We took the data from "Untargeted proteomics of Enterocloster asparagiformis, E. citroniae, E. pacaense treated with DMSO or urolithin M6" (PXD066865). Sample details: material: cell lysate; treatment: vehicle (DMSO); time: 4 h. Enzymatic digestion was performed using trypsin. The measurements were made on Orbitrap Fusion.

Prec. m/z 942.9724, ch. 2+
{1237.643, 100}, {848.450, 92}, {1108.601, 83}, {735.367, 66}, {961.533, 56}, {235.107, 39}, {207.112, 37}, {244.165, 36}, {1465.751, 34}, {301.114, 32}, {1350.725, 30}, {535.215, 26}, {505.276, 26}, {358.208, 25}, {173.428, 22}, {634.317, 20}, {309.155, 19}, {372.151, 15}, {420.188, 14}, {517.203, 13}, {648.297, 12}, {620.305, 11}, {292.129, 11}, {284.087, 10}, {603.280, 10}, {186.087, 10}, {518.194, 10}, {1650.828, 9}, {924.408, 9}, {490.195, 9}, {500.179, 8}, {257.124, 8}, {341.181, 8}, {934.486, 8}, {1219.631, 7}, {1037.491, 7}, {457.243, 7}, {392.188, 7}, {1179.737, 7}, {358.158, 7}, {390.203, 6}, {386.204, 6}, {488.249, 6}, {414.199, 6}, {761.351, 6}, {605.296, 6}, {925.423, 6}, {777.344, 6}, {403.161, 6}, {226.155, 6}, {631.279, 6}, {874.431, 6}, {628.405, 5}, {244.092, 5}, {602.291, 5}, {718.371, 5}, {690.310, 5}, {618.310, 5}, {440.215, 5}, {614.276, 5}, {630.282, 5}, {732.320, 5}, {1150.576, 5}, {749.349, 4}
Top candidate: YAGQDIEFIITEFNPK
Certainty: 99%
Mass error: -0.2 ppm; Intensity explained: 82%; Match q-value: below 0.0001; Source protein: 4-hydroxy-3-methylbut-2-enyl diphosphate reductase (ispH, C0D1C6); Position in protein: 440-455; Organism: [Clostridium] asparagiforme
Fragment annotation: GQ internal = 186.087; a2 = 207.112; y2-18 = 226.155; b2 = 235.107; QD internal = 244.092; y2 = 244.165; AGQ internal = 257.124; b3 = 292.129; GQD internal = 301.114; y3-17 = 341.181; DIE internal = 358.158; y3 = 358.208; AGQD internal = 372.151; IEF internal = 390.203; b4-17 = 403.161; GQDI internal = 414.199; b4 = 420.188; y4-17 = 488.249; y4 = 505.276; b5-18 = 517.203; b5 = 535.215; a6 = 620.305; b6-18 = 630.282; y5 = 634.317; b6 = 648.297; y6 = 735.367; a7 = 749.349; b7 = 777.344; y7 = 848.450; b8 = 924.408; y8 = 961.533; b9 = 1037.491; y9 = 1108.601; b10 = 1150.576; y10-18 = 1219.631; y10 = 1237.643; y11 = 1350.725; y12 = 1465.751; y14 = 1650.828